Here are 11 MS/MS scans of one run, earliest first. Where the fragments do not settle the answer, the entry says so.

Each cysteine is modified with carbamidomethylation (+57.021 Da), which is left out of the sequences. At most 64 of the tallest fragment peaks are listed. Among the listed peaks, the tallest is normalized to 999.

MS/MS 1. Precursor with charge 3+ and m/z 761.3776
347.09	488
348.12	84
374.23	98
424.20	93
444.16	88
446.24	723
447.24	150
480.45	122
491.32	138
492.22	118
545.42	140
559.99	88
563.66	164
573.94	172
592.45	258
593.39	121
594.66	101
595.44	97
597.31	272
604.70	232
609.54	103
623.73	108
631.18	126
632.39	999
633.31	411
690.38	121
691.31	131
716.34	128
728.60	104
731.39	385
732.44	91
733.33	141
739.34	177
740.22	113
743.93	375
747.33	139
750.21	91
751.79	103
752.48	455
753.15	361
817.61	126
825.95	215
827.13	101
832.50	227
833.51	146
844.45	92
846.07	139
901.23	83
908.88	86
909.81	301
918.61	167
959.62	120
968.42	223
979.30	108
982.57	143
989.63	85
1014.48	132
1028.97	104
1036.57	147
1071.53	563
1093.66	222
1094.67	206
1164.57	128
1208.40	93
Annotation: 347.09 [y_3 +GDR] | 446.24 [y_4 +V] | 545.42 [y_5 +V] | 632.39 [y_6 +S] | 731.39 [y_7 +V] | 832.50 [y_8 +T] | 1036.57 [y_10 +GM(ox)] | 1093.66 [y_11 +G] | 1164.57 [y_12 +A] | 846.07 [y_17^2] | 491.32 [b_5] | 592.45 [b_6 +T] | 989.63 [b_10] | 559.99 [b_11^2 +Q(deam)] | 825.95 [b_17^2] | 844.45 [b_9-NH3] | 447.24 [y_4 isotope] | 593.39 [b_6 isotope] | 633.31 [y_6 isotope] | 732.44 [y_7 isotope] | 833.51 [y_8 isotope]
Possible identities:
1. KGSAFTPATQQ(deam)AGGM(ox)TVSVVGDR: likely, 70%
2. KGSAFTPATQ(deam)QAGGM(ox)TVSVVGDR: unlikely, 25%
The fragments leave the site open.

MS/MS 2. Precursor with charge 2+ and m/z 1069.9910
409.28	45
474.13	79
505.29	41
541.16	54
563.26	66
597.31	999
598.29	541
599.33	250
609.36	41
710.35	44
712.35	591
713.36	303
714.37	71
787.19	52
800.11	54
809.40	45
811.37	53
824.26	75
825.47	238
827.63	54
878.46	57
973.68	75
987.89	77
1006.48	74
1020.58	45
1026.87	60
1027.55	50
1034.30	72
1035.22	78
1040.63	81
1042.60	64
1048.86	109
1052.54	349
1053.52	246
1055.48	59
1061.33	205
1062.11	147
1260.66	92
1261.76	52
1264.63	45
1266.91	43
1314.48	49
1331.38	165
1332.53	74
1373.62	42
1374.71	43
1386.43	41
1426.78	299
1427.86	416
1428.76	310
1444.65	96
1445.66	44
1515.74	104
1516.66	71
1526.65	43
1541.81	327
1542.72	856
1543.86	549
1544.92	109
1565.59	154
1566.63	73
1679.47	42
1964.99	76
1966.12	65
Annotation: 597.31 [y_4] | 712.35 [y_5 +D] | 827.63 [y_6 +D] | 1260.66 [y_9 +NRY] | 1034.30 [y_17^2] | 878.46 [b_9] | 1426.78 [b_13] | 1541.81 [b_14 +D] | 809.40 [y_6-H2O] | 1061.33 [p-NH3^2] | 713.36 [y_5 isotope] | 1261.76 [y_9 isotope]
Possible identities:
1. AVSSYVAAENRYDDMQYR as its M+1 isotope: possible, 55%
2. AVSSYVAAEN(deam)RYDDMQYR: unlikely, 15%
A deamidated peptide is hard to tell from a heavier isotope of the unmodified one.

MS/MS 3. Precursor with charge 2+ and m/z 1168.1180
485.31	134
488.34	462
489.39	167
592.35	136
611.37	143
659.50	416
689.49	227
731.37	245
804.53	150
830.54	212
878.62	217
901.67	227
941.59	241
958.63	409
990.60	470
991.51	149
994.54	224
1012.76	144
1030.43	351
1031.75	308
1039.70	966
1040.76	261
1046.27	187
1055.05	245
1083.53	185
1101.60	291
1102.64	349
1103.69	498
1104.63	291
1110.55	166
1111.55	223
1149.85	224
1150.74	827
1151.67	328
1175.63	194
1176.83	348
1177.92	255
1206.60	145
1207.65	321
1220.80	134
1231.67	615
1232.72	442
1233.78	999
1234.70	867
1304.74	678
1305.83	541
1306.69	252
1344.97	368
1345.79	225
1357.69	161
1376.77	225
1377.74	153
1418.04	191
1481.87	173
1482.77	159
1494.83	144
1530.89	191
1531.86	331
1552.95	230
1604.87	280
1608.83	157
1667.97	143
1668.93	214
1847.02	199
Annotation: 488.34 [y_4] | 731.37 [y_7 +GAD] | 830.54 [y_8 +V] | 958.63 [y_9 +Q] | 1231.67 [y_12 +GTD] | 1344.97 [y_13 +L] | 1530.89 [y_14 +W] | 1667.97 [y_15 +H] | 804.53 [b_8] | 990.60 [b_9 +W] | 1103.69 [b_10 +L] | 1376.77 [b_13 +GTD] | 1847.02 [b_18] | 941.59 [y_9-NH3] | 489.39 [y_4 isotope] | 991.51 [b_9 isotope] | 1104.63 [b_10 isotope] | 1232.72 [y_12 isotope] | 1345.79 [y_13 isotope] | 1377.74 [b_13 isotope]
Possible identities:
1. LLGPSAQHWLGTDQVGADLLSR as its M+1 isotope: probable, 85%
Molecular formula: C103H164N30O32

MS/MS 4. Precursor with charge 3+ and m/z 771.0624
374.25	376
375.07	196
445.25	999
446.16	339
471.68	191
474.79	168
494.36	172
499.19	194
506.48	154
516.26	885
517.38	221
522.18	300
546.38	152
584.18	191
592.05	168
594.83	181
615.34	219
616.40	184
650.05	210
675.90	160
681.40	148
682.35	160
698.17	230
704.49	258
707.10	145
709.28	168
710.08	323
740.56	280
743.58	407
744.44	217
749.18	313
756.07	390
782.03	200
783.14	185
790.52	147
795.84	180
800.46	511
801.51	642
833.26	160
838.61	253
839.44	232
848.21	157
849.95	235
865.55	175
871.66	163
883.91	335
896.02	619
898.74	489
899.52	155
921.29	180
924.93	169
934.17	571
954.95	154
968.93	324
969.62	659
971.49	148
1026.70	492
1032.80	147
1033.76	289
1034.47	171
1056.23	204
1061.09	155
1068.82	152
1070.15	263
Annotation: 374.25 [y_3 +QAR] | 445.25 [y_4 +A] | 516.26 [y_5 +A] | 615.34 [y_6 +V] | 743.58 [y_7 +Q] | 800.46 [y_8 +G] | 681.40 [b_6] | 756.07 [b_15^2] | 968.93 [b_20^2] | 1068.82 [b_22^2 +QA] | 675.90 [b_13-H2O^2] | 446.16 [y_4 isotope] | 517.38 [y_5 isotope] | 744.44 [y_7 isotope]
Possible identities:
1. LFDAHPGTDLMAVAAGQVAAQAR as its M+1 isotope: confident, 98%
Molecular formula: C100H160N30O31S

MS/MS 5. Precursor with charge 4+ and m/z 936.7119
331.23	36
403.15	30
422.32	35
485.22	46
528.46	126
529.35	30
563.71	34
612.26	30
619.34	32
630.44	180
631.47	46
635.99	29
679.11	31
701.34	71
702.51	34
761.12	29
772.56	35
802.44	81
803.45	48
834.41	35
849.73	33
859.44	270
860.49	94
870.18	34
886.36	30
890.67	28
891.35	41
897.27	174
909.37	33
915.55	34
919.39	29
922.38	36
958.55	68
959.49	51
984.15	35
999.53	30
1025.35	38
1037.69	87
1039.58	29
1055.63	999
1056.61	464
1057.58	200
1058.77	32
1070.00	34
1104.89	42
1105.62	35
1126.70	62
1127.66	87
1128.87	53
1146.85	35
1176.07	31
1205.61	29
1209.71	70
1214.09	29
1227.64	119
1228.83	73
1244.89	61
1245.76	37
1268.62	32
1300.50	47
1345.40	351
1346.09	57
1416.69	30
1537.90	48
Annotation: 331.23 [y_3 +ALK] | 630.44 [y_6 +PSD] | 701.34 [y_7 +A] | 802.44 [y_8 +T] | 859.44 [y_9 +G] | 958.55 [y_10 +V] | 1055.63 [y_11 +P] | 528.46 [y_11^2] | 1126.70 [y_12 +A] | 1227.64 [y_13 +T] | 1146.85 [y_23^2] | 1244.89 [y_25^2 +PV] | 403.15 [b_3 +DMR] | 909.37 [b_7] | 834.41 [b_14^2] | 612.26 [y_6-H2O] | 1037.69 [y_11-H2O] | 1209.71 [y_13-H2O] | 891.35 [b_7-H2O] | 631.47 [y_6 isotope] | 702.51 [y_7 isotope] | 803.45 [y_8 isotope] | 860.49 [y_9 isotope] | 959.49 [y_10 isotope] | 1056.61 [y_11 isotope] | 1228.83 [y_13 isotope]
Possible identities:
1. DMRFEDDMSKPVSEVMTHAPLVTAPVGTAPSDALK as its M+1 isotope: confident, 99%
Molecular formula: C161H260N42O54S3

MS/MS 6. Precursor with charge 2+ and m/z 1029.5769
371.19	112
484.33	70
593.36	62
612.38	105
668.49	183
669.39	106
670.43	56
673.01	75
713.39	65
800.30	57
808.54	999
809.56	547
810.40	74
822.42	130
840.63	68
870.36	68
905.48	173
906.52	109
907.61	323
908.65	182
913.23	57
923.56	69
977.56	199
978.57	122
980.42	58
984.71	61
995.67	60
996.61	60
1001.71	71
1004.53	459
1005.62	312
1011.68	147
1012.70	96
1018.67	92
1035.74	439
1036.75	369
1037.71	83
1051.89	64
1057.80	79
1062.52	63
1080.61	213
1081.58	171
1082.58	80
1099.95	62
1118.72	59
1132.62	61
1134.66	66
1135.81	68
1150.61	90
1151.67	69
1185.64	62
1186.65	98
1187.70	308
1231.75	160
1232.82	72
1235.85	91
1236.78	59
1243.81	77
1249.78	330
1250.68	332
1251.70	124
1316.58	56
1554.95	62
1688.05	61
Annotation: 371.19 [y_3 +PVR] | 484.33 [y_4 +L] | 612.38 [y_5 +Q] | 808.54 [y_7 +PV] | 907.61 [y_8 +V] | 1035.74 [y_9 +Q] | 1134.66 [y_10 +V] | 1235.85 [y_11 +T] | 822.42 [b_7] | 923.56 [b_8 +T] | 1150.61 [b_10 +VQ] | 1249.78 [b_11 +V] | 1018.67 [y_9-NH3] | 905.48 [b_8-H2O] | 1004.53 [b_9-H2O] | 1132.62 [b_10-H2O] | 1231.75 [b_11-H2O] | 809.56 [y_7 isotope] | 906.52 [b_8-H2O isotope] | 908.65 [y_8 isotope] | 1005.62 [b_9-H2O isotope] | 1151.67 [b_10 isotope] | 1232.82 [b_11-H2O isotope] | 1236.78 [y_11 isotope]
Possible identities:
1. YVVTEMVTVQVPVQLPVR as its M+1 isotope: likely, 80%

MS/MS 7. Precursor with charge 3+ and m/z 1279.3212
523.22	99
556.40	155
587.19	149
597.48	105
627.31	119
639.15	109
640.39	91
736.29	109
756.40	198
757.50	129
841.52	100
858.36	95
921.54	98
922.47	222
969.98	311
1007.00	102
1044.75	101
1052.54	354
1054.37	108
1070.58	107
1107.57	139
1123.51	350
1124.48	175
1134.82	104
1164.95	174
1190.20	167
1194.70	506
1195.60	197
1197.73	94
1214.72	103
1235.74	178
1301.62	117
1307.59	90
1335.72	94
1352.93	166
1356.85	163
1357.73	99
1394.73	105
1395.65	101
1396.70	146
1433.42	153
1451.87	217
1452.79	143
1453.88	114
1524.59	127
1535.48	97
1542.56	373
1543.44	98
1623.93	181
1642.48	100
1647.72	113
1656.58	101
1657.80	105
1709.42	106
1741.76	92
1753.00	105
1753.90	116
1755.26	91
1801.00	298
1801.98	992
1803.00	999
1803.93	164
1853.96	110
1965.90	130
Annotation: 556.40 [y_5] | 627.31 [y_6 +A] | 921.54 [y_8 +FF] | 1052.54 [y_9 +M] | 1123.51 [y_10 +A] | 1194.70 [y_11 +A] | 1394.73 [y_13 +SL] | 1451.87 [y_14 +G] | 1623.93 [y_16 +TA] | 1753.00 [y_17 +E] | 1190.20 [y_25^2] | 1656.58 [y_33^2] | 1356.85 [b_29^2] | 597.48 [a_7] | 1124.48 [y_10 isotope] | 1195.60 [y_11 isotope] | 1395.65 [y_13 isotope] | 1452.79 [y_14 isotope] | 1753.90 [y_17 isotope]
Possible identities:
1. APLAGNTQPLGLWHGGGSGVLVETAGSLAAMFFAHQSGK as its M+1 isotope: probable, 85%
Molecular formula: C172H264N48O50S

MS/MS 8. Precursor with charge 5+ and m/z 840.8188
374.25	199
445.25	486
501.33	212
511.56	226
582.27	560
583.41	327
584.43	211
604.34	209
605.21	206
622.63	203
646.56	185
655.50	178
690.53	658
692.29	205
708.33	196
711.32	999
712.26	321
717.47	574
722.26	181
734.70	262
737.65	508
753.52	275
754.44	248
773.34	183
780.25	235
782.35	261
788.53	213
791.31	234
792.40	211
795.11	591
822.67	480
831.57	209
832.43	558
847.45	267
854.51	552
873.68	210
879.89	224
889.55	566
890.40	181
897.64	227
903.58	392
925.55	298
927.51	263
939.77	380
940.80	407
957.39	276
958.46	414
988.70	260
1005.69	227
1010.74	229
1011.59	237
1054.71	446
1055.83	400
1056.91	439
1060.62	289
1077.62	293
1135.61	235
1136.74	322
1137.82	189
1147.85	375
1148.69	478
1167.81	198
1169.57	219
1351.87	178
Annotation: 374.25 [y_3 +QAR] | 445.25 [y_4 +A] | 582.27 [y_5 +H] | 711.32 [y_6 +E] | 925.55 [y_8 +TL] | 1054.71 [y_9 +E] | 690.53 [y_12^2 +LVL] | 1147.85 [y_22^2] | 927.51 [y_26^3] | 708.33 [b_6] | 940.80 [b_26^3] | 712.26 [y_6 isotope]
Possible identities:
1. NDDPEHASRPWDVDRN(deam)GFVLGEGAAILVLETLEHAQAR as its M+1 isotope: likely, 65%
2. N(deam)DDPEHASRPWDVDRNGFVLGEGAAILVLETLEHAQAR as its M+1 isotope: unlikely, 10%
3. N(deam)DDPEHASRPWDVDRN(deam)GFVLGEGAAILVLETLEHAQAR: unlikely, 10%
A deamidated peptide is hard to tell from a heavier isotope of the unmodified one.

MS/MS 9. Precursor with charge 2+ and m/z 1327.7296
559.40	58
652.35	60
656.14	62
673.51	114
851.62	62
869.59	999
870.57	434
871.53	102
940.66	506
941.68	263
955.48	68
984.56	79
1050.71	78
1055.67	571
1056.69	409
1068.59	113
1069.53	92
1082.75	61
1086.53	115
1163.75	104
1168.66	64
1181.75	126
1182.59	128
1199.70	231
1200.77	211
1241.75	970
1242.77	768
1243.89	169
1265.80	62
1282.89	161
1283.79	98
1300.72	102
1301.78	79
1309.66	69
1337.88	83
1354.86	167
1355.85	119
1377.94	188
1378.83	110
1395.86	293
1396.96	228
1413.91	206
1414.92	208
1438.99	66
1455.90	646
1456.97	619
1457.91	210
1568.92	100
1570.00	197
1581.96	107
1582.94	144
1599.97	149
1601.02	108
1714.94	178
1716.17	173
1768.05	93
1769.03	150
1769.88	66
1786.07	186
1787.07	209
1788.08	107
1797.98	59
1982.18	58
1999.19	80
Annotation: 559.40 [y_5] | 673.51 [y_6 +N] | 869.59 [y_8 +PV] | 940.66 [y_9 +A] | 1055.67 [y_10 +D] | 1241.75 [y_11 +W] | 1354.86 [y_12 +L] | 1455.90 [y_13 +T] | 1568.92 [y_14 +I] | 1999.19 [y_18] | 1086.53 [b_11] | 1199.70 [b_12 +I] | 1300.72 [b_13 +T] | 1413.91 [b_14 +L] | 1599.97 [b_15 +W] | 1714.94 [b_16 +D] | 1786.07 [b_17 +A] | 1982.18 [b_19 +PV] | 851.62 [y_8-H2O] | 1337.88 [y_12-NH3] | 1438.99 [y_13-NH3] | 955.48 [b_10-H2O] | 1068.59 [b_11-H2O] | 1181.75 [b_12-H2O] | 1395.86 [b_14-H2O] | 1581.96 [b_15-H2O] | 1768.05 [b_17-H2O] | 870.57 [y_8 isotope] | 941.68 [y_9 isotope] | 1056.69 [y_10 isotope] | 1069.53 [b_11-H2O isotope] | 1200.77 [b_12 isotope] | 1242.77 [y_11 isotope] | 1301.78 [b_13 isotope] | 1355.85 [y_12 isotope] | 1396.96 [b_14-H2O isotope] | 1414.92 [b_14 isotope] | 1456.97 [y_13 isotope] | 1601.02 [b_15 isotope] | 1787.07 [b_17 isotope]
Possible identities:
1. SLTLLGASDDLITLWDAPVNTLGLR: probable, 90%
Molecular formula: C119H196N30O38
Termini: one end was not made by the enzyme

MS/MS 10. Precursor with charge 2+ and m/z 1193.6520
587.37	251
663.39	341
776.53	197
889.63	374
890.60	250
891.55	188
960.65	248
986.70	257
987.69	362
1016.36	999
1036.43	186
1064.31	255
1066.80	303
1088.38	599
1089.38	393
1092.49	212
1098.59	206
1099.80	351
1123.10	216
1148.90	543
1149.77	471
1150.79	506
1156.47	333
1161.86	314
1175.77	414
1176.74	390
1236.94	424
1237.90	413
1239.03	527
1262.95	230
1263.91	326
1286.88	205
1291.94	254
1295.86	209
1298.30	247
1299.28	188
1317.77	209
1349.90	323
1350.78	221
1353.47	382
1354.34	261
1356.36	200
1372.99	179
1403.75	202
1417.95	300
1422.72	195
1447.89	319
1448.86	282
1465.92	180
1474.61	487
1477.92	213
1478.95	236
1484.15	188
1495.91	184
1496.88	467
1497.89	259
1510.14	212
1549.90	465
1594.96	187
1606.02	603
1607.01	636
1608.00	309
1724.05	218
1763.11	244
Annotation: 663.39 [y_6] | 776.53 [y_7 +L] | 889.63 [y_8 +L] | 960.65 [y_9 +A] | 1236.94 [y_11 +EF] | 1349.90 [y_12 +L] | 1477.92 [y_13 +Q] | 1606.02 [y_15 +GA] | 1496.88 [b_14] | 1478.95 [b_14-H2O] | 1237.90 [y_11 isotope] | 1350.78 [y_12 isotope] | 1497.89 [b_14 isotope] | 1607.01 [y_15 isotope]
Possible identities:
1. FYVLTGVGAQLEFALLNLAMSK as its M+1 isotope: probable, 85%
Molecular formula: C112H177N25O30S

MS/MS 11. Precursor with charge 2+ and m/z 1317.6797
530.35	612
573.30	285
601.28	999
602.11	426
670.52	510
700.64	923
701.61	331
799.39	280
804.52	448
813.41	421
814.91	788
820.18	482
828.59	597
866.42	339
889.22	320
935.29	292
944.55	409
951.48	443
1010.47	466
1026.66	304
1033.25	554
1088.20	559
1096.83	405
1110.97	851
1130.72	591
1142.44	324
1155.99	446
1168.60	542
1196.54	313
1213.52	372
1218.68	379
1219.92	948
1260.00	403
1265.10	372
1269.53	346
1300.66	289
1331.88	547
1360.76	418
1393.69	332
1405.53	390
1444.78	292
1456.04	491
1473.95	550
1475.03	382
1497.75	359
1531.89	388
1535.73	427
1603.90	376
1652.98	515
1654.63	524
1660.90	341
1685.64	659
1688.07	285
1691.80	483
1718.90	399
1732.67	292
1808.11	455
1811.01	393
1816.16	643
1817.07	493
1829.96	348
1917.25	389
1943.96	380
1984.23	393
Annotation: 530.35 [y_4] | 601.28 [y_5 +A] | 700.64 [y_6 +V] | 813.41 [y_7 +I] | 1130.72 [y_10 +FVA] | 1260.00 [y_11 +E] | 1360.76 [y_12 +T] | 1473.95 [y_13 +L] | 1688.07 [y_15 +DV] | 1816.16 [y_16 +Q] | 935.29 [y_17-H2O^2] | 1732.67 [b_16-H2O] | 602.11 [y_5 isotope] | 701.61 [y_6 isotope] | 1475.03 [y_13 isotope] | 1817.07 [y_16 isotope]
Possible identities:
1. IIDN(deam)GM(ox)SAQDVLTEFVAIVAQLNR: possible, 60%
2. IIDNGM(ox)SAQDVLTEFVAIVAQLNR as its M+1 isotope: unlikely, 15%
3. IIDNGM(ox)SAQ(deam)DVLTEFVAIVAQLNR: unlikely, 10%

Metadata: Sample origin: Cutibacterium granulosum DSM 20700. Digestion: trypsin. Spectra from Orbitrap Fusion Lumos, fragmentation method CID. The fragment scans are low resolution (about ±0.5 m/z).